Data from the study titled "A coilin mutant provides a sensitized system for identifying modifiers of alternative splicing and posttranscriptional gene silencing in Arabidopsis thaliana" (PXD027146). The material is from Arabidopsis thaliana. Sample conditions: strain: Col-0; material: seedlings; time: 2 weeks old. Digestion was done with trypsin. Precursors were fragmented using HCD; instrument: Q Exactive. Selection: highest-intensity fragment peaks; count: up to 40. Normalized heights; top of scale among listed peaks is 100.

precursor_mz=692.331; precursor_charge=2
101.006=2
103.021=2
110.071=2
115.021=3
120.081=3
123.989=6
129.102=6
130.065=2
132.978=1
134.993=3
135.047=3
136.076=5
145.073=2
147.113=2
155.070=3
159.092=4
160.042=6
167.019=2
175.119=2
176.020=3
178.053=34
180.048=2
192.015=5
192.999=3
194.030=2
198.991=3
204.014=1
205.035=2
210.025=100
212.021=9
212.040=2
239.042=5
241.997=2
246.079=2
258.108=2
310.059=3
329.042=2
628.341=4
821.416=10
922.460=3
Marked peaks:
175.119 y1
821.416 y7
922.460 y8
258.108 b3-H2O
120.081 imm F
159.092 imm W
Top hit: TSSWTPEVSSFR 0.60
Precursor neutral mass: 1382.647 Da